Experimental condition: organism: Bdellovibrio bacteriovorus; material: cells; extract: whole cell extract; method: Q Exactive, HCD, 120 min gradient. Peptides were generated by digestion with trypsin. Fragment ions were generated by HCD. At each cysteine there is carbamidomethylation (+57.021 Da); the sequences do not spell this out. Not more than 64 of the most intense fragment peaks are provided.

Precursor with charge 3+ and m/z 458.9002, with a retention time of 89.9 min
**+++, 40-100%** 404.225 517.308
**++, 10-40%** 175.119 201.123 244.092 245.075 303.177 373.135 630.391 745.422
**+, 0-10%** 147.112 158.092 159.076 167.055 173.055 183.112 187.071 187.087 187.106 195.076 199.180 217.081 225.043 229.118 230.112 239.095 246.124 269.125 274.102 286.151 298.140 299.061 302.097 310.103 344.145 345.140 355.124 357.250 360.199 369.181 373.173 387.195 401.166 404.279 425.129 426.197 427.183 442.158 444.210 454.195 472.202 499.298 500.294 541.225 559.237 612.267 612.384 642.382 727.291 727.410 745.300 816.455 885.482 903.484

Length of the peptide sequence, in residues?
It has 13 residues.

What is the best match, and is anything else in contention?
AGDEVSADLLTQR (very strong, 99%)

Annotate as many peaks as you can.
158.092 y1-NH3, 159.076 int(SA), 173.055 int(GD), 175.119 y1, 187.071 int(AD), 187.106 int(VS), 201.123 int(EV-CO), 217.081 int(DE-CO), 229.118 int(EV), 230.112 int(TQ), 244.092 b3, 245.075 int(DE), 274.102 int(SAD), 286.151 y2-NH3, 302.097 int(GDE), 303.177 y2, 344.145 int(DEV), 345.140 a4, 355.124 b4-H2O, 373.135 b4, 373.173 int(VSAD), 387.195 y3-NH3, 401.166 int(GDEV), 404.225 y3, 444.210 a5, 454.195 b5-H2O, 472.202 b5, 499.298 y4-H2O, 517.308 y4, 541.225 b6-H2O, 559.237 b6, 612.267 b7-H2O, 612.384 y5-H2O, 630.391 y5, 727.291 b8-H2O, 727.410 y6-H2O, 745.300 b8, 745.422 y6, 816.455 y7, 885.482 y8-H2O, 903.484 y8